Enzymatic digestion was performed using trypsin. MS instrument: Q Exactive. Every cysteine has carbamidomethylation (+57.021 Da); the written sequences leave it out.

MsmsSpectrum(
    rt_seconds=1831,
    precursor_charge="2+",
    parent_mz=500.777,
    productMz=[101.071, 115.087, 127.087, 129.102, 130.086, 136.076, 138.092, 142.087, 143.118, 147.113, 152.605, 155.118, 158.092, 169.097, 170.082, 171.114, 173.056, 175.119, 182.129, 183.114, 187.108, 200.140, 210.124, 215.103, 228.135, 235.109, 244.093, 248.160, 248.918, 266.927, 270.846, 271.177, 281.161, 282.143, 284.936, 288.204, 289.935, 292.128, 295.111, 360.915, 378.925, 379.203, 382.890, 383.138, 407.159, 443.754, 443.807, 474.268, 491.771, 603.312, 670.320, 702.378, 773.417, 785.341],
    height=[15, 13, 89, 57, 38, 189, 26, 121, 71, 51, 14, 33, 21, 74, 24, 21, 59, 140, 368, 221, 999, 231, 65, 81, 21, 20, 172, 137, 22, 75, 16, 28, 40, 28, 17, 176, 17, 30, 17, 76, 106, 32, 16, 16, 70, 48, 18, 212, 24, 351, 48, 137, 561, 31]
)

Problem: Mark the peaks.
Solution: a(1) at 101.071; y(1)-NH3 at 158.092; y(1) at 175.119; a(2) at 200.140; b(2)-H2O at 210.124; b(2) at 228.135; a(3) at 271.177; b(3)-H2O at 281.161; b(3)-NH3 at 282.143; y(2) at 288.204; y(4) at 474.268; parent-H2O 2+ at 491.771; y(5) at 603.312; y(6) at 702.378; y(7) at 773.417

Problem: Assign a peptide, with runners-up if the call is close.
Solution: QVAVEGELR, 98%

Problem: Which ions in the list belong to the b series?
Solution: b2.

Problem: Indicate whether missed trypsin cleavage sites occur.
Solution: None present.